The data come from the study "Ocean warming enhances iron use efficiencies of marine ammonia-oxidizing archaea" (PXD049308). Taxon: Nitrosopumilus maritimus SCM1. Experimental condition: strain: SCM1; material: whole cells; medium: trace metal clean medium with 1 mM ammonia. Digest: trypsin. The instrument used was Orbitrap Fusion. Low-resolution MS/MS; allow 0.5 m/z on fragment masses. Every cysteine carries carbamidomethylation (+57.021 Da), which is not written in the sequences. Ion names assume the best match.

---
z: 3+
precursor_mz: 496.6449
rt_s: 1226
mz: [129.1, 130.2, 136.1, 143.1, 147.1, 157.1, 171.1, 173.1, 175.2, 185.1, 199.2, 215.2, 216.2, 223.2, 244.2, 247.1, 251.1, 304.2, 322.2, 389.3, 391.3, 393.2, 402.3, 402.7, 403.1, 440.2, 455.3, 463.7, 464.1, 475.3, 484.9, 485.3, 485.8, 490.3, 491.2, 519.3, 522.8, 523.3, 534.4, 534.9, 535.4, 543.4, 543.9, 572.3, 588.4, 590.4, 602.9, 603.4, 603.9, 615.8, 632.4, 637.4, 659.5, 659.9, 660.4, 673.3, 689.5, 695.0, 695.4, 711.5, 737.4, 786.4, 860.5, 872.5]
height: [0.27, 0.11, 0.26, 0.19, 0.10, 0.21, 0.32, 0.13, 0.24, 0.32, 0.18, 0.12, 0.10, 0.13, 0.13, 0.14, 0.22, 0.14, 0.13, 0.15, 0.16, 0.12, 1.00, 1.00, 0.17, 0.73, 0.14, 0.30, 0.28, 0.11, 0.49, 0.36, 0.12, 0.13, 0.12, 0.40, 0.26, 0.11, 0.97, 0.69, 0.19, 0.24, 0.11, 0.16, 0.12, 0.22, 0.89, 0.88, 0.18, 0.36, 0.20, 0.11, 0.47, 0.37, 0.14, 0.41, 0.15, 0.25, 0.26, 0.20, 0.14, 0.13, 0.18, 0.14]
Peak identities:
  143.1 a2
  157.1 y1-H2O
  171.1 b2
  175.2 y1
  389.3 b7++
  402.7 y11+++
  440.2 y12+++
  463.7 y13+++
  484.9 y9++
  522.8 b10++
  534.4 y10++
  572.3 b11++
  602.9 y11++
  659.5 y12++
  695.0 y13++
  711.5 y7
Peptide: VALHVTRPGIVIGR
ID confidence: very strong
Elemental formula: C67H118N22O16
Backbone bonds with an ion: 9 of 13
Neutral mass: 1486.913 Da
Residues the ladder does not order: T6-R7, P8-I10, I12-G13